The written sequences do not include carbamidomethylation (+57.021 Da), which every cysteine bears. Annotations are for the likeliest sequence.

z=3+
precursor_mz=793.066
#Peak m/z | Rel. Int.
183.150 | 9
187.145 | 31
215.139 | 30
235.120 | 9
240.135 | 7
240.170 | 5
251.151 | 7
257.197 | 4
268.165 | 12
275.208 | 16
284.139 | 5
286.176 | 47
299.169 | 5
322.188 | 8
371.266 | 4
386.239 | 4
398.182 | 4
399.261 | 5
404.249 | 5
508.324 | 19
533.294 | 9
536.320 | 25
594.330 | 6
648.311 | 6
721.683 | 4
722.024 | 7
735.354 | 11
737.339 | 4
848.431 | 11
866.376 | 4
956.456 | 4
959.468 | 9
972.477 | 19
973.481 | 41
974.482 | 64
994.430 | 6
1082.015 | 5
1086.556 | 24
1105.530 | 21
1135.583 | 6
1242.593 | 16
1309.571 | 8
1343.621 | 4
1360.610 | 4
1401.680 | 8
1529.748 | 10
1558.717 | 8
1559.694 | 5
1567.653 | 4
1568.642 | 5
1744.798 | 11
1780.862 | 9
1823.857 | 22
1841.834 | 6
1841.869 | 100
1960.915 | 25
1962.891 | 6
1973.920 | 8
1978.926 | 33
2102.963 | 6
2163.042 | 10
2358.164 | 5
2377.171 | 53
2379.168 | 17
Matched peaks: 187.145: a2, 215.139: b2, 235.120: int HP, 251.151: int IH, 257.197: y2-H2O, 268.165: b3-H2O, 275.208: y2, 284.139: int PW, 286.176: b3, 322.188: int AIH, 371.266: a4, 386.239: y3-H2O, 398.182: int PWN, 399.261: b4, 404.249: y3, 508.324: a5, 533.294: y4, 536.320: b5, 648.311: y5, 721.683: y18+++, 722.024: y18+++ iso1, 735.354: y6, 737.339: int PWNTTH, 848.431: y7, 959.468: y8-NH3, 1082.015: y18++, 1105.530: y9, 1135.583: b10, 1242.593: y10, 1343.621: y11, 1401.680: b12, 1529.748: b13, 1558.717: y13, 1744.798: y14, 1823.857: y15-H2O, 1841.869: y15, 1960.915: y16-H2O, 1973.920: b17, 1978.926: y16, 2102.963: b18, 2163.042: y18, 2377.171: p
Shortlist:
* TLAIHPWNTTHEQLSDEEKK | 99%
PTMs: none
Calculated mass: 2376.1710 Da
Bond coverage: 16 of 19
Species: Verticillium dahliae
Order not shown by the fragments: T1-L2, N8-T9

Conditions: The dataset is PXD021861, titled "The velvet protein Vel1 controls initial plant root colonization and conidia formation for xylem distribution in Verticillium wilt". Taxonomy: Verticillium dahliae JR2. The digesting enzyme was trypsin. The spectra were recorded on Q Exactive HF. Peaks come from MaxQuant's processed lists, in which most multiply charged fragments are given as 1+.